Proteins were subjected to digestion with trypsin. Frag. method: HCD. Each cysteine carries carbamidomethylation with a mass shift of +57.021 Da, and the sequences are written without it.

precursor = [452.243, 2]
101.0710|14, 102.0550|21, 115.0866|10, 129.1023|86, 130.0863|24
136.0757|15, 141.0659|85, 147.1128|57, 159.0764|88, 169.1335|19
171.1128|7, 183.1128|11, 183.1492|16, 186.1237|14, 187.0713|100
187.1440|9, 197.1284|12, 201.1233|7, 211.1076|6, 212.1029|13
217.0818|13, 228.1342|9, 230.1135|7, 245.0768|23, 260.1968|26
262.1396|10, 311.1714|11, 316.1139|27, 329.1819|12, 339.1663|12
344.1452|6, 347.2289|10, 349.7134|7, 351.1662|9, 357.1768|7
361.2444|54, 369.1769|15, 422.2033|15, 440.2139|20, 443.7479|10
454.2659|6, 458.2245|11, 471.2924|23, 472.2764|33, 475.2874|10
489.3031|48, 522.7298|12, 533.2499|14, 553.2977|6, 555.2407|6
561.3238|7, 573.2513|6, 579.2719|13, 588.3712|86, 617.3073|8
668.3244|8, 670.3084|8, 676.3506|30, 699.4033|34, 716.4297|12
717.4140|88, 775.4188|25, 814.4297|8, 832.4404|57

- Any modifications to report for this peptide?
  No.

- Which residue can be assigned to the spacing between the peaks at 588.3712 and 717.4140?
  Measured gap 129.0428 versus residue mass 129.0426: a match to glutamate (E).

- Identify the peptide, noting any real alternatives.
  ADEVQTLK, near certain

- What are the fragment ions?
  y1 147.1128, y2 260.1968, y3 361.2444, y4 489.3031, y5 588.3712, y6 717.4140, y7 832.4404, b2 187.0713, b3 316.1139, y1-H2O 129.1023, y1-NH3 130.0863, y4-H2O 471.2924, y4-NH3 472.2764, y6-H2O 699.4033, y7-H2O 814.4297, a2 159.0764, int QT-H2O 212.1029, int DE-CO 217.0818, int VQ 228.1342, int QT 230.1135, int DE 245.0768, int VQT-H2O 311.1714, int VQT 329.1819, int EVQ-H2O 339.1663, int DEV 344.1452, int EVQ 357.1768, int EVQT 458.2245, immonium Q 101.0710, immonium E 102.0550
Likely also present: KVDVDSLK (2+, m/z 452.26): y3 347.2289, y5 561.3238, y6 676.3506, y7 775.4188